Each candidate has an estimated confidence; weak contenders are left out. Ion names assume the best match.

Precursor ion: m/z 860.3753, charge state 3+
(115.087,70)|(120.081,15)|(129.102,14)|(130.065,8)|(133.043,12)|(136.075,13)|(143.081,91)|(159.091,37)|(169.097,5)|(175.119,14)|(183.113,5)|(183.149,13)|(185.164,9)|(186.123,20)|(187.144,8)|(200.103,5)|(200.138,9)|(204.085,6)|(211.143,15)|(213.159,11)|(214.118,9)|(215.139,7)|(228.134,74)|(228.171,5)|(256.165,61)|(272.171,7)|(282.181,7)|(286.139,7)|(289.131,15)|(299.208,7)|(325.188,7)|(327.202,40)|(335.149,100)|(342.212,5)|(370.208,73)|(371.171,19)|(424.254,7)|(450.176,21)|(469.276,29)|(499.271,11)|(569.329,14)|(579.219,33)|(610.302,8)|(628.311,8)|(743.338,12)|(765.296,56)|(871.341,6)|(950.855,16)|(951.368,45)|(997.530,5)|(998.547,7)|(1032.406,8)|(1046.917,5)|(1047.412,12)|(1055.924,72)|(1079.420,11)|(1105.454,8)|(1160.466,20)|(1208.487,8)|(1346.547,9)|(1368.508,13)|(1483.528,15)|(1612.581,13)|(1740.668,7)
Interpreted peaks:
- y1 +R, 175.119
- y2 +C[+57.0215], 335.149
- y3 +D, 450.176
- y4 +E, 579.219
- y5 +W, 765.296
- y6 +W, 951.368
- y8 +EQ, 1208.487
- y9 +C[+57.0215], 1368.508
- y10 +D, 1483.528
- y11 +E, 1612.581
- y12 +K, 1740.668
- y13^2 +C[+57.0215], 950.855
- y15^2 +PL, 1055.924
- y16^2 +V, 1105.454
- b1 +[+43.0058]-V, 143.081
- b2 +L, 256.165
- b3 +N, 370.208
- b4 +V, 469.276
- y15-H2O^2, 1046.917
- y15-NH3^2, 1047.412
- a1, 115.087
- a2, 228.171
- a3, 342.212
- internal PL-CO, 183.149
- internal NV-CO, 186.123
- internal LN-CO, 200.138
- internal PL, 211.143
- internal NV, 214.118
- internal LN, 228.134
- internal C[+57.0215]K, 289.131
- internal LNV, 327.202
- internal PLC[+57.0215], 371.171
- internal LNVP, 424.254
- internal PLC[+57.0215]K, 499.271
- internal PLC[+57.0215]KE, 628.311
- internal PLC[+57.0215]KED, 743.338
- imm. C(cam), 133.043
- imm. W, 159.091
First choice: [+43.0058]-VLNVPLC[+57.0215]KEDC[+57.0215]EQWWEDC[+57.0215]R, probability 99%
Modified residues: carbamylation on the N-terminus, carbamidomethylation on C7, carbamidomethylation on C11 and carbamidomethylation on C18; Calculated mass: 2578.1039 Da; Share of listed intensity explained: 82%; Taxon: Homo sapiens; Measured neutral mass: 2578.104 Da

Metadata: Sample source (organism): Homo sapiens. Fragmentation by HCD.